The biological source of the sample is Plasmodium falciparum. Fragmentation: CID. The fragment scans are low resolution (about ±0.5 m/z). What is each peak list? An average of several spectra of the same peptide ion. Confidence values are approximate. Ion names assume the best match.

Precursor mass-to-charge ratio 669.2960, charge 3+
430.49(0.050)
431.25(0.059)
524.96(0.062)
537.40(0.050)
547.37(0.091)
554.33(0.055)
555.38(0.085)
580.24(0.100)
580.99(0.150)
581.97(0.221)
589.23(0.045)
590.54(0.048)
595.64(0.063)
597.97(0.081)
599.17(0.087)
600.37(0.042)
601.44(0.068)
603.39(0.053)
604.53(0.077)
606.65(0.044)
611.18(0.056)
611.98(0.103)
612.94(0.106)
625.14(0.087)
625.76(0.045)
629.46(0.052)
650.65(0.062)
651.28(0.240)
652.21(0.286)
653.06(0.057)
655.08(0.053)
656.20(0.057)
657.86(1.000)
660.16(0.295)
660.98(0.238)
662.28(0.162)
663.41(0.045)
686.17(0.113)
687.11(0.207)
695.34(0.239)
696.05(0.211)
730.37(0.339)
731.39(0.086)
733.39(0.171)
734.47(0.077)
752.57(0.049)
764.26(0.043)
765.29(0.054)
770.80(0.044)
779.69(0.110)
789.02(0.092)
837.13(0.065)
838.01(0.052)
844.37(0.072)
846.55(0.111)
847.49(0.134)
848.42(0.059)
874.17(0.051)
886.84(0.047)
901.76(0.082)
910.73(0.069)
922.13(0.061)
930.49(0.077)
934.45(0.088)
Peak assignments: 547.37 y5 | 662.28 y6 | 733.39 y7 | 847.49 y8 | 934.45 y9 | 581.97 y11^2 | 695.34 y13^2 | 431.25 b4 | 844.37 b7 | 580.24 b10^2 | 730.37 b6 or b13^2 | 663.41 y6+i | 734.47 y7+i | 848.42 y8+i
Call: DAEDWLNNNSNADSEALK
Confidence: confident
Next best: n/a
Formula: C82H124N24O35
Order not shown by the fragments: D1-D4, L6-N7, S14-K18